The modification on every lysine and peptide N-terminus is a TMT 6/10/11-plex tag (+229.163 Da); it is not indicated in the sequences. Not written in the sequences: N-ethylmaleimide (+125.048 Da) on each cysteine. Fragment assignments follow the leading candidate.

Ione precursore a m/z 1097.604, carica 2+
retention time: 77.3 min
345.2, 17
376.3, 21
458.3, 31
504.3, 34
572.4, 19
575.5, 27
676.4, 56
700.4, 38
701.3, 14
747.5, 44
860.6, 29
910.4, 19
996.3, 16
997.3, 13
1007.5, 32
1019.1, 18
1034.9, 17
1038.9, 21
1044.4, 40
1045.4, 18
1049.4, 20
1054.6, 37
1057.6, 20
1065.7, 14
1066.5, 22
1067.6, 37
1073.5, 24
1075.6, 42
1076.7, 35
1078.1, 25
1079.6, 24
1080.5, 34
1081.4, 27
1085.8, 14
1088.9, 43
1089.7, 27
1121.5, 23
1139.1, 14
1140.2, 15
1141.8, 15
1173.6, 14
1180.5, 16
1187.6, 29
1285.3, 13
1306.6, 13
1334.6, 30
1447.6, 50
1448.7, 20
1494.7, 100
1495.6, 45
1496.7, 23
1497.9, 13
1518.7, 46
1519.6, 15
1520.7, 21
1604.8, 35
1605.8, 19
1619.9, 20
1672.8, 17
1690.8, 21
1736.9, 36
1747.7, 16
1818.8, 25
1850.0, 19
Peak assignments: b1 (345.2), y1 (376.3), b2 (458.3), y3 (504.3), b3 (572.4), y4 (575.5), y5 (676.4), b4 (700.4), b4 iso1 (701.3), y6 (747.5), y7 (860.6), b6 (910.4), y8 (1007.5), b7 (1073.5), precursor-H2O++ (1088.9), y9 (1121.5), b8 (1187.6), a9 (1306.6), b9 (1334.6), b10 (1447.6), b10 iso1 (1448.7), y12 (1494.7), y12 iso1 (1495.6), b11 (1518.7), b11 iso1 (1519.6), b12 (1619.9), b13-H2O (1672.8), b13 (1690.8), y14 (1736.9), b14 (1747.7), b15 (1818.8), y15 (1850.0)
Suggested sequence: DINQE[Dehydrated]VYNFLATAGAK
Posterior probability: 90%
Alternative assignments: none close
Calculated mass: 2193.1836 Da; Intensity explained: 58%; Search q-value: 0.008; From protein: Aconitate hydratase, mitochondrial (Aco2, Q99KI0); Location: 145-160

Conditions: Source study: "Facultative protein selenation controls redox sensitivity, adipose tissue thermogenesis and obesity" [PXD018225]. Origin (species): Mus musculus. Enzymatic digestion was performed using trypsin. Fragmentation: CID; instrument: LTQ Orbitrap Velos. MS2 resolution: low (0.5 m/z tolerance).